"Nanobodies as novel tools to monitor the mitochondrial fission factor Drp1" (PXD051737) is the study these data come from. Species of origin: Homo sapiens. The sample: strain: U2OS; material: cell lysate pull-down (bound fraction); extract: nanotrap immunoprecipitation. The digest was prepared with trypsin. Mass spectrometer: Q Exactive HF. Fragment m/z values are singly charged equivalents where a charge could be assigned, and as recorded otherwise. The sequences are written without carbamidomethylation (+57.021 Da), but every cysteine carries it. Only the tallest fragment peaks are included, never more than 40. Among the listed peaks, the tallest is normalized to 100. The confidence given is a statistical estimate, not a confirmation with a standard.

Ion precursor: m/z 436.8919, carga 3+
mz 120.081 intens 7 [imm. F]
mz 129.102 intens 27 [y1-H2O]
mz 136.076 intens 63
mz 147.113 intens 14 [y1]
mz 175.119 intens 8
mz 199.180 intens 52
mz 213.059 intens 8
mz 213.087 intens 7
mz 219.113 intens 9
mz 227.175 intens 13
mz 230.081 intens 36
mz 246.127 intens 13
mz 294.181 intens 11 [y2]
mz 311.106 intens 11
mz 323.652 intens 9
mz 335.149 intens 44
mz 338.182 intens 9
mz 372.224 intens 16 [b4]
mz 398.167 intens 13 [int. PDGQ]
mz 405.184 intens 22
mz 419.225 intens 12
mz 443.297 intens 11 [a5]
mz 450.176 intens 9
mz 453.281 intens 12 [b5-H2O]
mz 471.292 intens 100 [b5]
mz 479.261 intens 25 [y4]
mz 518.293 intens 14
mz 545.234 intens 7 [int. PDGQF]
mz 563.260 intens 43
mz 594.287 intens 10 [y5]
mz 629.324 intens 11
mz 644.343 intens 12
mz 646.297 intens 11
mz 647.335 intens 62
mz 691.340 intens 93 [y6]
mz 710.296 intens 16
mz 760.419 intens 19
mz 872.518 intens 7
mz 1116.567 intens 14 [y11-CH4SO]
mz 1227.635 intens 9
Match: KATAVM[+15.9949]PDGQFK (prob. 0.99)
PTMs: oxidation on M6
Monoisotopic mass: 1307.6544 Da
Error: -0.4 ppm
Protein: Peroxiredoxin-1 (PRDX1, Q06830)
Location: 16-27
Organism: Homo sapiens
Neutral mass: 1307.654 Da
Specificity: one end was not made by the enzyme